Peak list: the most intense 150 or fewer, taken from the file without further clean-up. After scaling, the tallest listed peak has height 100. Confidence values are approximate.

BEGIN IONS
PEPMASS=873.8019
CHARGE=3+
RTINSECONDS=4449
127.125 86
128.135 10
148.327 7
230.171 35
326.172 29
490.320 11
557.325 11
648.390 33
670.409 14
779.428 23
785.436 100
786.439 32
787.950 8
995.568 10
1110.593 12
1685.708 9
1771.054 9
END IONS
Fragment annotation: 490.320: y2 +NK[+229.1629]; 648.390: y4 +GT; 779.428: y5 +M; 557.325: b3 +[+229.1629]-NVN; 670.409: b4 +L; 785.436: b5 +D; 995.568: b7 +PL; 1110.593: b8 +D; 326.172: int LDP; 230.171: whole tag; 127.125: reporter; 128.135: reporter; 786.439: b5 M+1
Match: [+229.1629]-NVNLDPLDTTTVSLQMGTNK[+229.1629] 0.90
Chemical formula: C106[13C]8H193N27[15N]2O38S | Precursor mass error: -5.8 ppm | Share of listed intensity explained: 93% | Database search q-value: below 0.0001 | From protein: Calponin 1, basic, smooth muscle, a isoform X1 (cnn1a, A0AC58JCE3) | Order not fixed by the main ion series: N1-N3, P6-L7, T9-Q15, G17-T18, N19-K20

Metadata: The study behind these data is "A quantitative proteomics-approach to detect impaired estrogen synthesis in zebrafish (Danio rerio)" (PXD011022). Species: Danio rerio. Sample details: material: testis; time: 21 days exposure. Digestion of the proteins employed trypsin. Spectra from Q Exactive.